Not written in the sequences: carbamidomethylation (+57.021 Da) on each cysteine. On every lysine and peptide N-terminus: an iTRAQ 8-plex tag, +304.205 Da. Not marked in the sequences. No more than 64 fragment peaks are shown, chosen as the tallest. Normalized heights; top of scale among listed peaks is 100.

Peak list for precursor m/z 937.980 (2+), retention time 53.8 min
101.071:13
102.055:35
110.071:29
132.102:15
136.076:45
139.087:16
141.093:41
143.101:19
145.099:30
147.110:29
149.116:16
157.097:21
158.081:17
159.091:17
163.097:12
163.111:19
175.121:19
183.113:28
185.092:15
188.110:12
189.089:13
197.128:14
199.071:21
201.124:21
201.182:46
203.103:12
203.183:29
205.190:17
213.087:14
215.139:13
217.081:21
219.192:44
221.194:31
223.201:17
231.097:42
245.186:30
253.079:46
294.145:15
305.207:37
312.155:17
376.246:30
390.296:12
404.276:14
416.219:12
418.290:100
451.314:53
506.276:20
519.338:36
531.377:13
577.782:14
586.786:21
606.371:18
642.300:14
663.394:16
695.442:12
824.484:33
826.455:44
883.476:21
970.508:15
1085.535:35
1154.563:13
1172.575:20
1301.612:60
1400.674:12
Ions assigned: y(1)+ +L 132.102, y(2)+ +L 245.186, b(1)+ +L 418.290, b(2)+ +T 519.338, b(3)+ +S 606.371, b(4)+ +G 663.394, b(5)+ +Y 826.455, b(6)+ +G 883.476, b(7)+ +S 970.508, b(8)+ +D 1085.535, b(9)+ +S 1172.575, b(10)+ +E 1301.612, b(11)+ +V 1400.674, b(9)-H2O+ 1154.563, a(1)+ 390.296, Imm-E 102.055, Imm-Y 136.076
ID: LTSGYGSDSEVTELL (99%)
PTMs: only the fixed ones
Theoretical neutral mass: 1873.9464 Da
From protein: Carboxypeptidase A2-like (C7M84_015306, A0A423U9K3)
Position in protein: 222-236
Measured neutral mass: 1873.945 Da
Cleavage: one end was not made by the enzyme
Residues the ladder does not order: T12-E13

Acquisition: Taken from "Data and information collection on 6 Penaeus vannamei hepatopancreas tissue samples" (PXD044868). Sample origin: Penaeus vannamei. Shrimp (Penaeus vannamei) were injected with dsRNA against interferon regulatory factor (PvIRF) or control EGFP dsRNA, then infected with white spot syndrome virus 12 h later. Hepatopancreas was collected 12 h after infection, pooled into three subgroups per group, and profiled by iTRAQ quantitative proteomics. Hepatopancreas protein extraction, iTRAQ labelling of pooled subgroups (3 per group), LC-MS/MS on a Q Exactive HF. Conditions of this sample: material: hepatopancreas; treatment: white spot syndrome virus infection; time: 12 h post infection. Digest: trypsin. For these measurements the instrument was Q Exactive HF.